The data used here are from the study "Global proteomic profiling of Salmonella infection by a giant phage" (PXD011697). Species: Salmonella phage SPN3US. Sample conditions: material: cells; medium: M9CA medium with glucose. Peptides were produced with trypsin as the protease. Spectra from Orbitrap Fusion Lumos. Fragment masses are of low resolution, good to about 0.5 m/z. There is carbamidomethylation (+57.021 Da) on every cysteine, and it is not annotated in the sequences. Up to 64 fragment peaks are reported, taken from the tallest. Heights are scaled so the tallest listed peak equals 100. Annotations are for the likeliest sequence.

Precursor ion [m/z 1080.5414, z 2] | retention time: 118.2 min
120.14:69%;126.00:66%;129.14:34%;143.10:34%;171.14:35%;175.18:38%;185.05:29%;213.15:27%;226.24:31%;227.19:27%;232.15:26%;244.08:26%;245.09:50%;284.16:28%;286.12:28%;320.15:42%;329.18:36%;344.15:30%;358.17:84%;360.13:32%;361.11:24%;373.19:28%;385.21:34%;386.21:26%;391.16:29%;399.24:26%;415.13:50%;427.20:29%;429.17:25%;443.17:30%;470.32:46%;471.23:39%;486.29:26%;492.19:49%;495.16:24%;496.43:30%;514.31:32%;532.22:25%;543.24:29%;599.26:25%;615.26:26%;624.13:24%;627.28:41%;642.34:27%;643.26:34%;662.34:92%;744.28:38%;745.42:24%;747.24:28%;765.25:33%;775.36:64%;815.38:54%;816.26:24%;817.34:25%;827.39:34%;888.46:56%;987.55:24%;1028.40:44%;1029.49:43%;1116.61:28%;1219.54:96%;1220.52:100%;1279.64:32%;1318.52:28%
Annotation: 175.18 [y1 +R] | 232.15 [y2 +G] | 492.19 [y4 +ME] | 662.34 [y6 +GL] | 775.36 [y7 +L] | 888.46 [y8 +I] | 987.55 [y9 +V] | 1116.61 [y10 +E] | 1318.52 [y12 +SD] | 171.14 [b2 +GL] | 385.21 [b4 +VD] | 514.31 [b5 +E] | 627.28 [b6 +I] | 344.15 [y3-NH3] | 143.10 [a2] | 486.29 [a5] | 599.26 [a6]
Best candidate: GLVDEINTSDEVILGLMEGR (99%)
Calculated monoisotopic mass: 2159.0780 Da
Precursor error: -4.5 ppm
Explained intensity: 27%
Bonds covered: 13 of 19
Measured neutral mass: 2159.068 Da
Stretches of unproven order: G1-L2, V3-D4, N7-T8, S9-D10, G15-L16, M17-E18